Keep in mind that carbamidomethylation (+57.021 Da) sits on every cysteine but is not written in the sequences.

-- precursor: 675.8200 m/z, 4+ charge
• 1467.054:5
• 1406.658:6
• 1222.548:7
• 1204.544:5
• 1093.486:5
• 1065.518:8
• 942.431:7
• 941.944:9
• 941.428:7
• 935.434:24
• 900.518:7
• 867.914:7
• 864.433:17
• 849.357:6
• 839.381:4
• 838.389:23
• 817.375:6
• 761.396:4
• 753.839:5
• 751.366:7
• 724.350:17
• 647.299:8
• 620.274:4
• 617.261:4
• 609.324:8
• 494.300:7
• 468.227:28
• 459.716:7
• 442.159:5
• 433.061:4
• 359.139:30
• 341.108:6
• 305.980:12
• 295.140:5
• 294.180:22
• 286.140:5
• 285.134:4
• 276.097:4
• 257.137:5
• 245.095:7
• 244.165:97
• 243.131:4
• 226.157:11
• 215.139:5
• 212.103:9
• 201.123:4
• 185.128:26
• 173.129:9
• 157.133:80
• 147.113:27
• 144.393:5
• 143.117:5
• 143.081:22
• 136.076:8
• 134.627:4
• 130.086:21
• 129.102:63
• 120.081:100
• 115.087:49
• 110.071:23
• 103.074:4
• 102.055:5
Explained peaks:
  147.113 y1
  294.180 y2
  494.300 y4
  609.324 y5
  724.350 y6
  838.389 y7
  935.434 y8
  468.227 y8²⁺
  185.128 b2
  647.299 b11²⁺
  1406.658 b12
  129.102 y1-H2O
  130.086 y1-NH3
  459.716 y8-NH3²⁺
  751.366 y13-H2O²⁺
  817.375 b14-NH3²⁺
  157.133 a2
  173.129 SL-CO internal
  201.123 SL internal
  212.103 NP internal
  245.095 PM[Oxidation] internal
  359.139 PM[Oxidation]N internal
  442.159 NDPD internal
  102.055 immonium E
  110.071 immonium H
  120.081 immonium F
Match: ALENDPDCKHLIPM[Oxidation]NPNDDSLFK as its M+1 isotope
How sure: medium, 75%
Close rivals: ALENDPDCKHLIPM[Oxidation]N[Deamidated]PNDDSLFK - very low, 10%; something else - very low, 15%
The 1 Da shift has two readings: isotope or deamidation.
Precursor neutral mass: 2699.251 Da (M+1 peak)

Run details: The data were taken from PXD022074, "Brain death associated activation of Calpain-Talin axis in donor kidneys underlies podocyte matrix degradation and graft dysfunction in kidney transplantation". Species: Homo sapiens. Conditions of this sample: run type: fraction series; material: kidney cortex biopsy, pooled; fraction: gel slice 11. The proteins underwent trypsin digestion. Instrument: Q Exactive HF.